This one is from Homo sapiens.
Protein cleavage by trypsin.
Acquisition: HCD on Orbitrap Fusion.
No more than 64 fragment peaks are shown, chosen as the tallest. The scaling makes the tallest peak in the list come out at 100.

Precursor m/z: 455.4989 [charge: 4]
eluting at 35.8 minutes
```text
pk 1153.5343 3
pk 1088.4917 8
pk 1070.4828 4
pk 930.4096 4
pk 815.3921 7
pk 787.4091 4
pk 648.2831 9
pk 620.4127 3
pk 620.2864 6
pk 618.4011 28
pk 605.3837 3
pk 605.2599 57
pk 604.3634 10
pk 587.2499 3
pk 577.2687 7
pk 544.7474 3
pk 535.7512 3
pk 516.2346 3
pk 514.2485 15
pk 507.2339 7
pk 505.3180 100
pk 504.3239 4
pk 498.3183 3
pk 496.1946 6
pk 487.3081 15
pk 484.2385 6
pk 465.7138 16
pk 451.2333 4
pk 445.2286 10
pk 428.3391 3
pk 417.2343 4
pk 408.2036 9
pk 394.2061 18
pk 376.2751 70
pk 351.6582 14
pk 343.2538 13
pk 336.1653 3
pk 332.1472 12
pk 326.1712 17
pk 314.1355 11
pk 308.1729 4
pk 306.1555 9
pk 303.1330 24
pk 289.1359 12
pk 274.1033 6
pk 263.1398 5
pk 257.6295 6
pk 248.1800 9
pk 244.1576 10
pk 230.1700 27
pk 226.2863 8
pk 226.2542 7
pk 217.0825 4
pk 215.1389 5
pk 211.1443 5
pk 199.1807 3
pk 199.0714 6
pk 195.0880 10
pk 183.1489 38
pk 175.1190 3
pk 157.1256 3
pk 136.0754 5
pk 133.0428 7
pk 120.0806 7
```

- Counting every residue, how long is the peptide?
  The peptide has 14 residues.

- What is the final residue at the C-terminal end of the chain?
  Lysine, K.

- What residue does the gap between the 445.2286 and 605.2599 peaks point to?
  Gap 160.0313: cysteine (C) with carbamidomethylation, residue mass 160.0306.

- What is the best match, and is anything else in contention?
  HGHLC[Carbamidomethyl]PIDTGLIEK[TMT6plex] - very strong

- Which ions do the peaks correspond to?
  133.0428 immonium C(cam), 183.1489 PI-CO internal, 195.0880 b_2, 199.0714 DT-H2O internal, 211.1443 PI internal, 217.0825 DT internal, 230.1700 intact tag, 244.1576 y_2-H2O(2+), 274.1033 DTG internal, 303.1330 b_5(2+), 308.1729 GHL internal, 314.1355 b_3-H2O, 326.1712 PID internal, 332.1472 b_3, 351.6582 b_6(2+), 376.2751 y_1, 408.2036 b_7(2+), 417.2343 a_4, 445.2286 b_4, 451.2333 prec-NH3(4+), 465.7138 b_8(2+), 484.2385 PIDTG internal, 487.3081 y_2-H2O, 505.3180 y_2, 507.2339 b_9-H2O(2+), 516.2346 b_9(2+), 535.7512 b_10-H2O(2+), 544.7474 b_10(2+), 577.2687 a_5, 587.2499 b_5-H2O, 605.2599 b_5, 618.4011 y_3, 815.3921 b_7, 930.4096 b_8, 1070.4828 b_10-H2O, 1088.4917 b_10